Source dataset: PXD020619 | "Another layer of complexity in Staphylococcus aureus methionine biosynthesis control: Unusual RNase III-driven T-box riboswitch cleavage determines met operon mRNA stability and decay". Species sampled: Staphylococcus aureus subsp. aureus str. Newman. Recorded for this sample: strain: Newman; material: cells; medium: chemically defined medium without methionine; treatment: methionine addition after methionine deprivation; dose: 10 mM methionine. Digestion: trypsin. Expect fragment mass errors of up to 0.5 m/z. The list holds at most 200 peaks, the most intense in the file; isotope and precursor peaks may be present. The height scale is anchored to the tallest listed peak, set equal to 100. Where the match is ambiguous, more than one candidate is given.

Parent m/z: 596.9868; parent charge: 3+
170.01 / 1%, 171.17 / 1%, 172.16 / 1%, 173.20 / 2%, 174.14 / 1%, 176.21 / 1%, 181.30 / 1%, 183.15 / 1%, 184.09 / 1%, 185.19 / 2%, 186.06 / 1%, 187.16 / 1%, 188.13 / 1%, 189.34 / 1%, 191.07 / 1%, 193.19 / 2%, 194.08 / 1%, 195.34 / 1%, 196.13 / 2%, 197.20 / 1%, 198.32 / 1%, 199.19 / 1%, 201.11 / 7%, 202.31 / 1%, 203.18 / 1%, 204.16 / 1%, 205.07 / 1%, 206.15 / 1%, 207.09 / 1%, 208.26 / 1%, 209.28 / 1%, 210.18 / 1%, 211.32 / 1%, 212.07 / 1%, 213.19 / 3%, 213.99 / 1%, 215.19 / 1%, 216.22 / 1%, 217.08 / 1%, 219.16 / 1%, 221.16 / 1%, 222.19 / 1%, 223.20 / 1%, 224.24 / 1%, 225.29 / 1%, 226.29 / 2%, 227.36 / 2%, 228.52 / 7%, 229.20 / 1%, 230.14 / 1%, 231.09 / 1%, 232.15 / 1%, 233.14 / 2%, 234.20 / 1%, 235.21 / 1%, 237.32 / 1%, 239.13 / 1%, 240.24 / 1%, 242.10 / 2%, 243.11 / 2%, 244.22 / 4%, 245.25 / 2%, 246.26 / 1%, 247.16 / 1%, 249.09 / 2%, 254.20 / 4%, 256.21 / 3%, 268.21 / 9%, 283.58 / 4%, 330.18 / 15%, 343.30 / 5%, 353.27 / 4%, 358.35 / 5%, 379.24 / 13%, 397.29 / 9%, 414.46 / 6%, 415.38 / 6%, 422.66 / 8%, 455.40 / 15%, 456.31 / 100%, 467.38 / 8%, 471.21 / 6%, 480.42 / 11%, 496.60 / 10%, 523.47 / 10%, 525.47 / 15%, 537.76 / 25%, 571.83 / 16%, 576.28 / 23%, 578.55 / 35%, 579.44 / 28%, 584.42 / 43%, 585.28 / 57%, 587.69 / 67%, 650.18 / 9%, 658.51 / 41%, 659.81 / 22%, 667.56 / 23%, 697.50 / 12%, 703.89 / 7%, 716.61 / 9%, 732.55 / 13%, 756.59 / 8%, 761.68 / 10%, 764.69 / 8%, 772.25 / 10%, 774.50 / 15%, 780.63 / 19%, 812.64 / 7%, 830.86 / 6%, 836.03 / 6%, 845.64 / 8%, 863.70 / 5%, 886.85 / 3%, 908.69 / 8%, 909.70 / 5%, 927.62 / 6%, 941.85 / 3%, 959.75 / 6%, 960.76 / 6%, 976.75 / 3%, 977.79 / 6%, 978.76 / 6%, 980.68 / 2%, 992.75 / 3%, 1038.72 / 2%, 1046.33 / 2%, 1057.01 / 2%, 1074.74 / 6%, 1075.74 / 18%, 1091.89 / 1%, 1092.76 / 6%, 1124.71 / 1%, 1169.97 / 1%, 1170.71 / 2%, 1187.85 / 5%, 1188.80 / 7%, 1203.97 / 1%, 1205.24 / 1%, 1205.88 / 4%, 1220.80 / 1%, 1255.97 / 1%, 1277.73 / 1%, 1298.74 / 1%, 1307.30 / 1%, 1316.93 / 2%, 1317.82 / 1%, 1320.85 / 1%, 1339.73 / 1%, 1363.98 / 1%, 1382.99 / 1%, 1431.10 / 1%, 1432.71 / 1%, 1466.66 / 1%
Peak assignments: y1 at 185.19, y4 at 456.31, y5 at 584.42, y6 at 697.50, y7 at 812.64, y8 at 927.62, y10^2 at 585.28, y13^2 at 774.50, b2 at 242.10, b8 at 977.79, b9 at 1092.76, b10 at 1205.88, b11^2 at 667.56, y8-18^2 at 455.40, y10-18^2 at 576.28, b3-18 at 353.27, b6-17 at 732.55, b8-18^2 at 480.42, b9-18 at 1074.74, b11-18^2 at 658.51, a3 at 343.30
Peptide candidates:
1) QLEK[Label:13C(6)15N(2)]IELDDIQPSSR[Label:13C(6)15N(4)] | 99%
Theoretical neutral mass: 1787.9384 Da
Error: +0.1 ppm
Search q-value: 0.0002
Protein's organism: Staphylococcus aureus
Neutral mass: 1787.939 Da
Residues the ladder does not order: Q1-L2, E3-I5, E6-L7, P12-S14